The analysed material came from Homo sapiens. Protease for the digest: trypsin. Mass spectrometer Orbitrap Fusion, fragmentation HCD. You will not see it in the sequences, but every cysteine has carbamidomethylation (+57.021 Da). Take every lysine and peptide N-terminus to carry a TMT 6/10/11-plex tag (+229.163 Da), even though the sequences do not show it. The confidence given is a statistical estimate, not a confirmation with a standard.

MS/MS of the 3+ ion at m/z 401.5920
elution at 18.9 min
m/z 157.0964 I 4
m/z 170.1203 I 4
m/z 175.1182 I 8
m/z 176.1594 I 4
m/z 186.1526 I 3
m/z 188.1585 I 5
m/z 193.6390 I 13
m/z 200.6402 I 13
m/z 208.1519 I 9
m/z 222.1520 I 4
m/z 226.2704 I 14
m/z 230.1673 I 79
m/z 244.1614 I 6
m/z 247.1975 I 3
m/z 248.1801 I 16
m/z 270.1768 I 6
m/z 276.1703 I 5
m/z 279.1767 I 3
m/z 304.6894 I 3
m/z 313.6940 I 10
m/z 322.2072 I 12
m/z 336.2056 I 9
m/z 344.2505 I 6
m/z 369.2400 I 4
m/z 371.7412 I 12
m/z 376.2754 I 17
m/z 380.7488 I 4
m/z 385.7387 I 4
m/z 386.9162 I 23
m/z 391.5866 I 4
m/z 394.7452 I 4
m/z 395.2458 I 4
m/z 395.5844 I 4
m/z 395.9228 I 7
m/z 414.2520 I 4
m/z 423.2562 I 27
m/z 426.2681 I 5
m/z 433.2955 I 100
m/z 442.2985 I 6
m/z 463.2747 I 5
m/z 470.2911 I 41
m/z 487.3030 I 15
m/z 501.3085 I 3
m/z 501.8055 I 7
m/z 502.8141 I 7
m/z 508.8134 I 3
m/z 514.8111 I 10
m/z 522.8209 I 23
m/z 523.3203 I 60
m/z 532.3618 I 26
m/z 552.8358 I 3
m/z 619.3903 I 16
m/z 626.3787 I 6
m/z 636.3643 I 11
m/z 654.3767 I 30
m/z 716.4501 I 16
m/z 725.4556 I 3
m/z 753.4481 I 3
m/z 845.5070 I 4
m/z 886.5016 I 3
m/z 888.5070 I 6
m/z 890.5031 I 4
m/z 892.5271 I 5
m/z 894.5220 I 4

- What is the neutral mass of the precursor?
  Mass (neutral) 1201.754 Da, computed as (m/z − 1.00728) × 3.

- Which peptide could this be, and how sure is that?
    RTPSVGK (prob. 99%)

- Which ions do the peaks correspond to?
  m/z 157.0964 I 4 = n/a
m/z 170.1203 I 4 = n/a
m/z 175.1182 I 8 = n/a
m/z 176.1594 I 4 = n/a
m/z 186.1526 I 3 = n/a
m/z 188.1585 I 5 = n/a
m/z 193.6390 I 13 = b1^2
m/z 200.6402 I 13 = n/a
m/z 208.1519 I 9 = n/a
m/z 222.1520 I 4 = n/a
m/z 226.2704 I 14 = n/a
m/z 230.1673 I 79 = n/a
m/z 244.1614 I 6 = b2^2
m/z 247.1975 I 3 = n/a
m/z 248.1801 I 16 = n/a
m/z 270.1768 I 6 = n/a
m/z 276.1703 I 5 = n/a
m/z 279.1767 I 3 = n/a
m/z 304.6894 I 3 = n/a
m/z 313.6940 I 10 = n/a
m/z 322.2072 I 12 = n/a
m/z 336.2056 I 9 = b4^2
m/z 344.2505 I 6 = n/a
m/z 369.2400 I 4 = n/a
m/z 371.7412 I 12 = n/a
m/z 376.2754 I 17 = y1
m/z 380.7488 I 4 = n/a
m/z 385.7387 I 4 = b5^2
m/z 386.9162 I 23 = n/a
m/z 391.5866 I 4 = n/a
m/z 394.7452 I 4 = n/a
m/z 395.2458 I 4 = n/a
m/z 395.5844 I 4 = p-H2O^3
m/z 395.9228 I 7 = n/a
m/z 414.2520 I 4 = b6^2
m/z 423.2562 I 27 = n/a
m/z 426.2681 I 5 = n/a
m/z 433.2955 I 100 = y2
m/z 442.2985 I 6 = n/a
m/z 463.2747 I 5 = n/a
m/z 470.2911 I 41 = b2-NH3
m/z 487.3030 I 15 = n/a
m/z 501.3085 I 3 = n/a
m/z 501.8055 I 7 = n/a
m/z 502.8141 I 7 = n/a
m/z 508.8134 I 3 = n/a
m/z 514.8111 I 10 = n/a
m/z 522.8209 I 23 = n/a
m/z 523.3203 I 60 = n/a
m/z 532.3618 I 26 = y3
m/z 552.8358 I 3 = n/a
m/z 619.3903 I 16 = y4
m/z 626.3787 I 6 = n/a
m/z 636.3643 I 11 = n/a
m/z 654.3767 I 30 = b4-NH3
m/z 716.4501 I 16 = y5
m/z 725.4556 I 3 = n/a
m/z 753.4481 I 3 = b5-NH3
m/z 845.5070 I 4 = n/a
m/z 886.5016 I 3 = n/a
m/z 888.5070 I 6 = n/a
m/z 890.5031 I 4 = n/a
m/z 892.5271 I 5 = n/a
m/z 894.5220 I 4 = n/a

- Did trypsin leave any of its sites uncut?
  The chain stayed uncut after R1, which makes 1.

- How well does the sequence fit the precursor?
  Calculated m/z 401.5922 implies an error of -0.6 ppm.